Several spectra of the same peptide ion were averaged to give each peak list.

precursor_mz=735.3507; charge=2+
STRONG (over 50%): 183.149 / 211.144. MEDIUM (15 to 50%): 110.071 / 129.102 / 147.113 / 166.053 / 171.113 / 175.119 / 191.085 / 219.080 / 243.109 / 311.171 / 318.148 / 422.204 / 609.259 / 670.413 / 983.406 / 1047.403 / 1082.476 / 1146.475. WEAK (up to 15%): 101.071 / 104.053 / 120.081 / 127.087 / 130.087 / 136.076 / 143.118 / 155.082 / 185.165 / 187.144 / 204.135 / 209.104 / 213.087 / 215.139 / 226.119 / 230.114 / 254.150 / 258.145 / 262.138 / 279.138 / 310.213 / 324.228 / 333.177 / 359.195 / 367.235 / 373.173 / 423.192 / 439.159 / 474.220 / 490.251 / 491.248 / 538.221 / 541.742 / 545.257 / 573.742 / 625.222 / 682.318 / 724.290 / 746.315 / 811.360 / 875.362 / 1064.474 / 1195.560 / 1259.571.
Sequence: IPIVGDEHADM[Oxidation]EK (confidence 99%)
Chemical formula: C62H100N16O23S
Share of listed intensity explained: 56%
Bonds covered: 9 of 12
Source protein: Valine--tRNA ligase (valS, P07118)
Species: Escherichia coli
Assignments: 147.113: y1+, 423.192: y3+, 538.221: y4+, 609.259: y5+, 746.315: y6+, 875.362: y7+, 1047.403: y9+, 1146.475: y10+, 573.742: y10++, 1259.571: y11+, 211.144: b2+, 324.228: b3+, 129.102: y1-H2O+, 130.087: y1-NH3+, 258.145: y2-H2O+, 359.195: y3-CH4SO+, 474.220: y4-CH4SO+, 545.257: y5-CH4SO+, 682.318: y6-CH4SO+, 811.360: y7-CH4SO+, 983.406: y9-CH4SO+, 1082.476: y10-CH4SO+, 541.742: y10-CH4SO++, 1195.560: y11-CH4SO+, 183.149: a2+, 310.213: internal-PIV, 367.235: internal-PIVG, 439.159: internal-GDEH, 104.053: immonium M, 110.071: immonium H

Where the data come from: The sample analysed here came from Escherichia coli. MS/MS fragmentation: HCD.